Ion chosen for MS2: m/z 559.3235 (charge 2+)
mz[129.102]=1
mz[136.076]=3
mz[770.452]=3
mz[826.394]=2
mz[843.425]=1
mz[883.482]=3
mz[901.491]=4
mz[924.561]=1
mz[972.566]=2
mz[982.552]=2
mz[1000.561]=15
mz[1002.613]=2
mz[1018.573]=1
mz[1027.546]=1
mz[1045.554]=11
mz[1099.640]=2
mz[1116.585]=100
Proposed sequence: DRLKEKMVV
Estimated probability: 0.99
Mass error: -0.1 ppm | Intensity explained: 20% | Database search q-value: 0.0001 | Protein: V-type proton ATPase subunit d 1 (ATP6V0D1, P61421) | Protein's organism: Homo sapiens | Measured neutral mass: 1116.632 Da | Residues whose order the peaks leave open: R2-K6
What each peak is: b6 = 770.452, b7-18 = 883.482, b7 = 901.491, a8 = 972.566, b8-18 = 982.552, b8 = 1000.561, y8 = 1002.613

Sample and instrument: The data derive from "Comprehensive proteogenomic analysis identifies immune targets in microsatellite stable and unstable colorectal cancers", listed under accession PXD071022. Derived from Homo sapiens. Experimental condition: material: primary tumor tissue (colon); clinical group: colorectal adenocarcinoma; extract: HLA class I peptides (W6/32 immunoprecipitation). These peptides were analyzed without prior protease digestion. Instrument: Orbitrap Ascend.